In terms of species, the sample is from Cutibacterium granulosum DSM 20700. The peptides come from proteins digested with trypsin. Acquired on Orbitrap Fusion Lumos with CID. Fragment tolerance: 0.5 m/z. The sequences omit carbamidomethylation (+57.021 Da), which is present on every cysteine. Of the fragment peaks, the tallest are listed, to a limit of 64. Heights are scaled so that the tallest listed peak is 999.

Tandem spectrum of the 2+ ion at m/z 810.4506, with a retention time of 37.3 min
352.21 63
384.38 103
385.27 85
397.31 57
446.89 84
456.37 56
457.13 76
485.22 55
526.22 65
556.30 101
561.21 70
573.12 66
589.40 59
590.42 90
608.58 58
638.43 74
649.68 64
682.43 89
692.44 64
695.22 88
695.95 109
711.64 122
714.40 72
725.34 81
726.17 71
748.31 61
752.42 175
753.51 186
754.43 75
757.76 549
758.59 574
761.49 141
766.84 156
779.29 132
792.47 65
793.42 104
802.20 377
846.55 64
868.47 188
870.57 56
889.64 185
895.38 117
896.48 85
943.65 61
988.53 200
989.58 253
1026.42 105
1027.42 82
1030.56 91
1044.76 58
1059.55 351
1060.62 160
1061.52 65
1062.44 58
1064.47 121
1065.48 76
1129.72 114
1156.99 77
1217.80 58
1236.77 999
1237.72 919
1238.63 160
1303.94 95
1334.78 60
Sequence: VVGKPIMFASSGEGLK (almost certain, 99%)
Chemical formula: C73H122N18O21S
Theoretical neutral mass: 1618.8753 Da
Error: +7.0 ppm
Explained intensity: 33%
Bonds covered: 8 of 15
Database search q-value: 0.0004
Protein match: Signal recognition particle protein (ffh, U1F8Y4)
Protein positions: 267-282
Neutral mass: 1618.887 Da
Order not fixed by the main ion series: G3-K4, P5-I6, S11-E13, G14-K16
Peak labels: 384.38 b4 | 485.22 y5-H2O | 590.42 y6 | 711.64 y14++ | 725.34 b7 | 748.31 y8 | 895.38 y9 | 896.48 y9 isotope | 943.65 b9 | 1026.42 y10 | 1027.42 y10 isotope | 1030.56 b10 | 1236.77 y12 | 1237.72 y12 isotope | 1303.94 b13